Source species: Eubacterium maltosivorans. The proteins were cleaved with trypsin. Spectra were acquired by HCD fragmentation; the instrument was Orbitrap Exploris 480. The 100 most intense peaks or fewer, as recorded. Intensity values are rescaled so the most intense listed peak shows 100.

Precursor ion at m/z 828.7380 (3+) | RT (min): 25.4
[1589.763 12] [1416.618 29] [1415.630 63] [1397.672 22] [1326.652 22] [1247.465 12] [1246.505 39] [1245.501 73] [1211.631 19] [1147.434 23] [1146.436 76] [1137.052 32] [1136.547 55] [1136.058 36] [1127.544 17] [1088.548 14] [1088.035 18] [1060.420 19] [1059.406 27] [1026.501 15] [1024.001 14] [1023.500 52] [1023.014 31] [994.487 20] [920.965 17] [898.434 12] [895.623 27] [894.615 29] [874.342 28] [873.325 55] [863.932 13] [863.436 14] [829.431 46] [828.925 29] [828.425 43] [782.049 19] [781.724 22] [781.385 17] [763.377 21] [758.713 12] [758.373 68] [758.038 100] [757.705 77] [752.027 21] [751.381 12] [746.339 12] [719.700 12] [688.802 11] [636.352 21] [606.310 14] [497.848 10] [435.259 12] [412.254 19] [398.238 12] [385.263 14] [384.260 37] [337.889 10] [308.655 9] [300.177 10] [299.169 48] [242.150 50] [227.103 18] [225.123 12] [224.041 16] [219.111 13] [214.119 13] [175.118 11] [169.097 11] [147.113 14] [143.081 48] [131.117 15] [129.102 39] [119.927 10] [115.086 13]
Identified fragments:
a2	115.086
b2	143.081
y1	175.118
b3	214.119
internal GLQ	299.169
y10(2+)	606.310
y5	636.352
y6	751.381
y20(3+)	757.705
y20(3+) isotope	758.038
y20(3+) 2nd isotope	758.373
y20(3+) 3rd isotope	758.713
y13(2+)	763.377
y21(3+)	781.385
y21(3+) isotope	781.724
y15(2+)	863.436
y15(2+) isotope	863.932
y7	898.434
y16(2+)	920.965
y17(2+)	994.487
y18(2+)	1023.014
y8	1026.501
y20-17(2+)	1127.544
y20(2+)	1136.058
y10	1211.631
y11	1326.652
y12	1397.672
Possible peptides:
- AAAPEGFDSIKAN[Deamidated]GKQFDGLQYR (90%)
Mods: deamidation on N13
Elemental formula: C110H166N30O36
Matched intensity: 38%
Backbone bonds with an ion: 15 of 22
From protein: Pyruvate:ferredoxin oxidoreductase (nifJ, A0A4P9C5U9)
Location: 717-739
Neutral mass: 2483.192 Da
Order not shown by the fragments: P4-E5, S9-I10, G14-K15, G19-Y22